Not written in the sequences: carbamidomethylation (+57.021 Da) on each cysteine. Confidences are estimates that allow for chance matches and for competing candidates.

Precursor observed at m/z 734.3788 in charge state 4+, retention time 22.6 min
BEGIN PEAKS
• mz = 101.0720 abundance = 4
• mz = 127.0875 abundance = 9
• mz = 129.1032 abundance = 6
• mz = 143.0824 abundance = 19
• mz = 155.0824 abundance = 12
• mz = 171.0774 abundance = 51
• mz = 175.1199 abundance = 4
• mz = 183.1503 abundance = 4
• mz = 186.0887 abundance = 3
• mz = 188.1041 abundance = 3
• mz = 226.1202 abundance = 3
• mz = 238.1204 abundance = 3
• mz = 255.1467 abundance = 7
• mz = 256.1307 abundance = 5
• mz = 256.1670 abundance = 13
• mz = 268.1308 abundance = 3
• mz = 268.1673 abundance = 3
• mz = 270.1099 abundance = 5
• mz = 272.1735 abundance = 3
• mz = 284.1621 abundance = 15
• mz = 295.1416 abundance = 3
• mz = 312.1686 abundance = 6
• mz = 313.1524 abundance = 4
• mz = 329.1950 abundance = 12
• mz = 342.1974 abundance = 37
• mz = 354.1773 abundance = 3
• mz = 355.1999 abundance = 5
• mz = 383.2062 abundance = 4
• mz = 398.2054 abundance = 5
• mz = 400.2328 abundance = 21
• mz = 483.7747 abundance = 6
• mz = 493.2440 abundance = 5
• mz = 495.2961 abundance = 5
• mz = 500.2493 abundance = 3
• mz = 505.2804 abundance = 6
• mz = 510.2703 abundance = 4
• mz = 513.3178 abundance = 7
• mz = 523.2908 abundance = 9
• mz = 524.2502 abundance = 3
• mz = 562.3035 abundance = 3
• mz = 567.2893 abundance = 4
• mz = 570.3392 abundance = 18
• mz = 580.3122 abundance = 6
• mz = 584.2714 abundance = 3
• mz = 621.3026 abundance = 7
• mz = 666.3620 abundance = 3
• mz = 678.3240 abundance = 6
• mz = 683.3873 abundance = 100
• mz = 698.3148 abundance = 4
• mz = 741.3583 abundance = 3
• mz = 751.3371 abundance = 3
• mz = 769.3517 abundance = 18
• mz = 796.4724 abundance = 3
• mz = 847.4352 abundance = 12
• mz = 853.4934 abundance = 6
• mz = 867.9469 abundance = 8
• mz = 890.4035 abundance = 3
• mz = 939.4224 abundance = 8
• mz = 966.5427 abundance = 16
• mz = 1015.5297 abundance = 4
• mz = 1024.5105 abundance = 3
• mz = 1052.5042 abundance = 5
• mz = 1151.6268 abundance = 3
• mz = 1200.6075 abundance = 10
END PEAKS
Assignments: y1 +R at 175.1199 | y2 +P at 272.1735 | y3 +G at 329.1950 | y4 +A at 400.2328 | y5 +I at 513.3178 | y6 +G at 570.3392 | y7 +P[Oxidation] at 683.3873 | y7^2+ at 342.1974 | y8 +L at 796.4724 | y9 +G at 853.4934 | y10 +P[Oxidation] at 966.5427 | y10^2+ at 483.7747 | y13 +GGA at 1151.6268 | y19^2+ at 867.9469 | b2 +GP at 155.0824 | b3 +T at 256.1307 | b4 +G at 313.1524 | b6 +PI at 523.2908 | b7 +G at 580.3122 | b10 +PP[Oxidation]G at 847.4352 | b12 +PA at 1015.5297 | b14 +GQ at 1200.6075 | y2-NH3 at 255.1467 | y3-NH3 at 312.1686 | y4-NH3 at 383.2062 | y7-NH3 at 666.3620 | b3-H2O at 238.1204 | b4-H2O at 295.1416 | b6-H2O at 505.2804 | b7-H2O at 562.3035 | a2 at 127.0875 | a6 at 495.2961 | P[Oxidation]G-CO internal at 143.0824 | P[Oxidation]G internal at 171.0774 | GQ internal at 186.0887 | QP internal at 226.1202 | GPP[Oxidation] internal at 268.1308 | GPI internal at 268.1673 | PGD internal at 270.1099 | P[Oxidation]GL internal at 284.1621 | PAGQ internal at 354.1773 | AP[Oxidation]GL internal at 355.1999 | PGDK internal at 398.2054 | PP[Oxidation]GPAG internal at 493.2440 | P[Oxidation]GPAGQ internal at 524.2502 | PGDKGE internal at 584.2714 | Imm-Q at 101.0720
Candidate peptides:
1. GPTGPIGPP[Oxidation]GPAGQPGDKGEGGAP[Oxidation]GLP[Oxidation]GIAGPR [65%]
Measured neutral mass: 2933.486 Da

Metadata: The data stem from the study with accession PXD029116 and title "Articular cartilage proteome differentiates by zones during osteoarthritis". Species: Homo sapiens. Recorded for this sample: material: articular cartilage; extract: superficial zone. Protein cleavage by trypsin. The instrument used was Q Exactive.